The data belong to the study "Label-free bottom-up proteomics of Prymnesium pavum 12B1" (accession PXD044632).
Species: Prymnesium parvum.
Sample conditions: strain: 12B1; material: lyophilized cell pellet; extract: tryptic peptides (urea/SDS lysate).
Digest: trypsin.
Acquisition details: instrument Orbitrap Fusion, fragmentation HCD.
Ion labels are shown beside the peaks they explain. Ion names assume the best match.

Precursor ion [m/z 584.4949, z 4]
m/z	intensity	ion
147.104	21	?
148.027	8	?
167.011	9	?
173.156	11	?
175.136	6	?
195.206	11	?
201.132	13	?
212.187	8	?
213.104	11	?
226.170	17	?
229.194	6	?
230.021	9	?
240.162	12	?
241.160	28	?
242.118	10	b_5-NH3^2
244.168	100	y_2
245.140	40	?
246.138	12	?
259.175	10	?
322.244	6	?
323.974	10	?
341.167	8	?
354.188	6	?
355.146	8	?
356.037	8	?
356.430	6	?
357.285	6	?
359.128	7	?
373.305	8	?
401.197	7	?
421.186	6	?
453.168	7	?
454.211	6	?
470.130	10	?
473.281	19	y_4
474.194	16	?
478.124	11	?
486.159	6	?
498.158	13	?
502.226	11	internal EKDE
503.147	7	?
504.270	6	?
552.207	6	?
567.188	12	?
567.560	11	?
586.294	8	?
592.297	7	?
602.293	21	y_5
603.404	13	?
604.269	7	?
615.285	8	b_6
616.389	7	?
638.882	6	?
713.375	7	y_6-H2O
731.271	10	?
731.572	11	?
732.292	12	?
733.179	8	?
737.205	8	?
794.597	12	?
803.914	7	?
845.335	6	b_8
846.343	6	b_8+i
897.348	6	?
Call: AEKGNDDDEKDEEEEETQPK
Confidence in the match: probable, 90%
Mods: none
Elemental formula: C92H143N25O46
Theoretical neutral mass: 2333.9619 Da
Intensity explained: 25%
Cleavages seen: 5 of 19
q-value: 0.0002
Source protein: HMG box domain-containing protein (AB1Y20_011302, A0AB34INW2)
Residues: 355-374
Species: Prymnesium parvum
Precursor neutral mass: 2333.950 Da
Residues the ladder does not order: A1-D6, E9-E15, T17-Q18, P19-K20